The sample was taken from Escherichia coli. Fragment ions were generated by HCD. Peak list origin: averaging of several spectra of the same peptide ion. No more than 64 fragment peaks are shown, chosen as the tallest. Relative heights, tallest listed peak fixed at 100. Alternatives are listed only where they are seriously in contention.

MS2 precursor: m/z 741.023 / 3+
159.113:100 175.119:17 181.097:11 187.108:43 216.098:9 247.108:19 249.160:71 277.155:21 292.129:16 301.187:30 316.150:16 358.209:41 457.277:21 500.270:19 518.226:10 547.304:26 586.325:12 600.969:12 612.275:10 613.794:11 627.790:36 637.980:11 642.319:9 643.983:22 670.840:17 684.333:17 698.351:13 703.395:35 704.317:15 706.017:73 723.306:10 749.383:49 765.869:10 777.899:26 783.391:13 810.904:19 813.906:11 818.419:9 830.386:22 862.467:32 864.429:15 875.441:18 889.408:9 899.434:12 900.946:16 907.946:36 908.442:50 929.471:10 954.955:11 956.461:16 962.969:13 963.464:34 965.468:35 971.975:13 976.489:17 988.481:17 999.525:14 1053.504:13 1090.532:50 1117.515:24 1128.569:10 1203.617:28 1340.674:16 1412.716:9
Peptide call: IYQ[+0.9840]STTN[+0.9840]AHINTGDGVGMAIR
Probability correct: 0.99
Modifications: deamidation on Q3 and deamidation on N7; Calculated monoisotopic mass: 2220.0481 Da; Matched intensity: 27%; Organism: Escherichia coli
Labelled peaks: 175.119: y1, 249.160: a2, 277.155: b2, 547.304: y5, 670.840: y13 2+, 703.395: y7, 818.419: y8, 875.441: y9, 899.434: y18-H2O 2+, 908.442: y18 2+, 976.489: y10, 1090.532: y11, 1203.617: y12, 1340.674: y13